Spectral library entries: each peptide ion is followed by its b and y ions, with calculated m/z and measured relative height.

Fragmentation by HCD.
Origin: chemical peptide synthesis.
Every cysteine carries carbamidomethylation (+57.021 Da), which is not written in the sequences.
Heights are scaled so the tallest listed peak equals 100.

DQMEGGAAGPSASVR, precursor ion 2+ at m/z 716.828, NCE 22
<pre>
> 175.119 : 10 = y1
> 244.093 : 55 = b2
> 361.219 : 14 = y3
> 375.133 : 24 = b3
> 432.257 : 3 = y4
> 504.176 : 28 = b4
> 561.197 : 6 = b5
> 595.285 : 36 = y13++
> 616.341 : 32 = y6
> 618.219 : 9 = b6
> 673.363 : 100 = y7
> 689.256 : 26 = b7
> 744.400 : 65 = y8
> 760.293 : 39 = b8
> 815.437 : 15 = y9
> 817.315 : 13 = b9
> 872.458 : 25 = y10
> 929.480 : 76 = y11
> 1058.522 : 43 = y12
> 1189.563 : 20 = y13
</pre>

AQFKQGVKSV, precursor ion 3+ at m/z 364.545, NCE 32
<pre>
> 118.086 : 39 = y1
> 200.103 : 64 = b2
> 205.118 : 94 = y2
> 333.213 : 100 = y3
> 347.171 : 4 = b3
> 373.232 : 31 = y7++
> 380.211 : 2 = b7++
> 432.282 : 10 = y4
> 446.766 : 13 = y8++
> 489.303 : 42 = y5
> 617.362 : 27 = y6
> 745.457 : 18 = y7
</pre>

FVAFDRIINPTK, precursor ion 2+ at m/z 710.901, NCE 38
<pre>
> 147.113 : 34 = y1
> 247.144 : 55 = b2
> 248.160 : 27 = y2
> 318.181 : 14 = b3
> 345.213 : 60 = y3
> 368.692 : 1 = b6++
> 421.266 : 2 = y7++
> 425.235 : 2 = b7++
> 459.256 : 14 = y4
> 465.250 : 2 = b4
> 538.798 : 2 = b9++
> 552.314 : 2 = y9++
> 572.340 : 3 = y5
> 580.277 : 1 = b5
> 587.833 : 4 = y10++
> 637.367 : 5 = y11++
> 736.378 : 32 = b6
> 841.525 : 10 = y7
> 849.462 : 21 = b7
> 956.552 : 8 = y8
> 962.546 : 25 = b8
> 1076.589 : 100 = b9
> 1103.621 : 14 = y9
> 1174.658 : 54 = y10
> 1273.726 : 5 = y11
> 1274.689 : 7 = b11
</pre>

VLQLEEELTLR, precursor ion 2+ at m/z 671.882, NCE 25
<pre>
> 175.119 : 13 = y1
> 213.160 : 58 = b2
> 288.203 : 16 = y2
> 316.192 : 1 = y5++
> 341.218 : 100 = b3
> 380.714 : 1 = y6++
> 389.251 : 36 = y3
> 445.235 : 2 = y7++
> 454.302 : 19 = b4
> 501.777 : 1 = y8++
> 502.335 : 23 = y4
> 565.806 : 71 = y9++
> 583.345 : 12 = b5
> 622.348 : 20 = y10++
> 631.377 : 24 = y5
> 712.388 : 4 = b6
> 760.420 : 44 = y6
> 841.430 : 4 = b7
> 889.463 : 65 = y7
> 954.514 : 3 = b8
> 1002.547 : 76 = y8
> 1055.562 : 1 = b9
> 1130.605 : 38 = y9
> 1168.646 : 1 = b10
> 1243.689 : 2 = y10
</pre>

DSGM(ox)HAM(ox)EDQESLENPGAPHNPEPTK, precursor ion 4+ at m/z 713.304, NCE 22
<pre>
> 147.113 : 2 = y1
> 203.066 : 6 = b2
> 345.213 : 7 = y3
> 381.631 : 3 = b7++
> 382.196 : 1 = y11+++
> 420.211 : 1 = y12+++
> 446.152 : 4 = b8++
> 460.235 : 9 = y8++
> 463.225 : 1 = y13+++
> 495.754 : 3 = y9++
> 500.920 : 3 = y14+++
> 503.666 : 18 = b9++
> 524.265 : 4 = y10++
> 529.930 : 7 = y15+++
> 544.182 : 1 = b5
> 567.695 : 40 = b10++
> 571.309 : 5 = y5
> 572.791 : 54 = y11++
> 572.944 : 2 = y16+++
> 615.219 : 5 = b6
> 615.631 : 7 = y17+++
> 629.812 : 42 = y12++
> 632.216 : 51 = b11++
> 653.973 : 1 = y18+++
> 675.732 : 25 = b12++
> 694.334 : 79 = y13++
> 696.987 : 1 = y19+++
> 732.274 : 7 = b13++
> 750.876 : 43 = y14++
> 762.255 : 11 = b7
> 794.392 : 100 = y15++
> 796.796 : 7 = b14++
> 853.817 : 3 = b15++
> 858.913 : 34 = y16++
> 864.376 : 1 = y23+++
> 883.383 : 3 = y24+++
> 891.297 : 7 = b8
> 919.463 : 15 = y8
> 922.942 : 6 = y17++
> 980.456 : 1 = y18++
> 1006.324 : 11 = b9
> 1134.383 : 5 = b10
> 1144.575 : 6 = y11
> 1263.425 : 4 = b11
> 1350.457 : 2 = b12
</pre>

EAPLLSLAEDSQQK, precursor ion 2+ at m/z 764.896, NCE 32
<pre>
> 147.113 : 18 = y1
> 201.087 : 12 = b2
> 411.224 : 20 = b4
> 490.262 : 24 = y4
> 605.289 : 16 = y5
> 664.856 : 20 = y12++
> 734.332 : 32 = y6
> 805.369 : 59 = y7
> 918.453 : 38 = y8
> 1005.485 : 100 = y9
> 1118.569 : 53 = y10
</pre>

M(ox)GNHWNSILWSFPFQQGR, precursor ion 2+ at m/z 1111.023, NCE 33
<pre>
> 175.119 : 5 = y1
> 205.064 : 5 = b2
> 232.140 : 13 = y2
> 319.107 : 3 = b3
> 360.199 : 14 = y3
> 456.166 : 41 = b4
> 488.258 : 5 = y4
> 642.245 : 20 = b5
> 732.379 : 100 = y6
> 733.383 : 20 = y12++
> 756.288 : 20 = b6
> 843.320 : 16 = b7
> 879.447 : 42 = y7
> 951.974 : 20 = y15++
> 956.404 : 18 = b8
> 966.479 : 100 = y8
> 1008.995 : 4 = y16++
> 1069.488 : 22 = b9
> 1152.558 : 88 = y9
> 1255.568 : 4 = b10
> 1265.643 : 76 = y10
> 1378.727 : 23 = y11
> 1465.759 : 27 = y12
> 1579.802 : 34 = y13
> 1765.881 : 10 = y14
</pre>

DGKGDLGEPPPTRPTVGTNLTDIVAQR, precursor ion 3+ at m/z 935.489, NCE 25
<pre>
> 175.119 : 7 = y1
> 301.151 : 9 = b3
> 303.178 : 1 = y2
> 358.172 : 10 = b4
> 374.215 : 2 = y3
> 473.199 : 21 = b5
> 586.283 : 21 = b6
> 586.367 : 11 = y5
> 643.305 : 7 = b7
> 660.831 : 4 = b13++
> 701.394 : 1 = y6
> 742.907 : 2 = y14++
> 759.881 : 1 = b15++
> 772.347 : 73 = b8
> 802.442 : 4 = y7
> 809.415 : 3 = b16++
> 820.958 : 1 = y15++
> 837.926 : 4 = b17++
> 869.400 : 4 = b9
> 888.450 : 1 = b18++
> 920.008 : 5 = y17++
> 968.534 : 8 = y18++
> 1002.013 : 2 = b20++
> 1017.061 : 100 = y19++
> 1029.569 : 2 = y9
> 1081.582 : 6 = y20++
> 1110.093 : 20 = y21++
> 1130.616 : 1 = y10
> 1166.635 : 8 = y22++
> 1187.638 : 2 = y11
> 1224.148 : 2 = y23++
> 1252.659 : 7 = y24++
> 1484.807 : 2 = y14
</pre>

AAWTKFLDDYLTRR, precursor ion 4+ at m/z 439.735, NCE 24
<pre>
> 143.081 : 10 = b2
> 175.119 : 1 = y1
> 273.180 : 1 = y4++
> 279.655 : 1 = b5++
> 329.161 : 1 = b3
> 351.189 : 1 = y8+++
> 353.190 : 1 = b6++
> 354.711 : 5 = y5++
> 400.212 : 6 = y9+++
> 409.732 : 1 = b7++
> 412.225 : 4 = y6++
> 430.208 : 1 = b4
> 432.268 : 1 = y3
> 442.910 : 2 = y10+++
> 469.738 : 5 = y7++
> 476.593 : 14 = y11+++
> 526.280 : 4 = y8++
> 538.619 : 100 = y12+++
> 558.303 : 1 = b5
> 562.298 : 27 = y13+++
> 599.814 : 9 = y9++
> 663.862 : 5 = y10++
> 705.372 : 1 = b6
> 714.386 : 4 = y11++
> 791.407 : 1 = b13++
</pre>

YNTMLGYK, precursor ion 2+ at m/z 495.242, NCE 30
<pre>
> 147.113 : 16 = y1
> 278.114 : 35 = b2
> 310.176 : 13 = y2
> 356.689 : 1 = y6++
> 367.198 : 43 = y3
> 379.161 : 8 = b3
> 480.282 : 45 = y4
> 611.322 : 31 = y5
> 712.370 : 100 = y6
> 826.413 : 75 = y7
</pre>

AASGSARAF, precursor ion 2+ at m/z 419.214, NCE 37
<pre>
> 143.081 : 35 = b2
> 166.086 : 29 = y1
> 230.114 : 4 = b3
> 237.123 : 4 = y2
> 393.224 : 8 = y3
> 464.262 : 20 = y4
> 551.294 : 28 = y5
> 608.315 : 54 = y6
> 695.347 : 100 = y7
> 766.384 : 13 = y8
</pre>

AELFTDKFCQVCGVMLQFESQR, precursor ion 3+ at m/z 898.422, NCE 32
<pre>
> 175.119 : 35 = y1
> 201.087 : 77 = b2
> 314.171 : 39 = b3
> 390.210 : 25 = y3
> 519.252 : 26 = y4
> 620.787 : 14 = b10++
> 666.321 : 65 = y5
> 794.379 : 81 = y6
> 907.463 : 73 = y7
> 1038.504 : 100 = y8
> 1112.508 : 15 = b9
> 1117.014 : 14 = y18++
> 1194.594 : 49 = y10
> 1240.567 : 14 = b10
> 1354.624 : 50 = y11
</pre>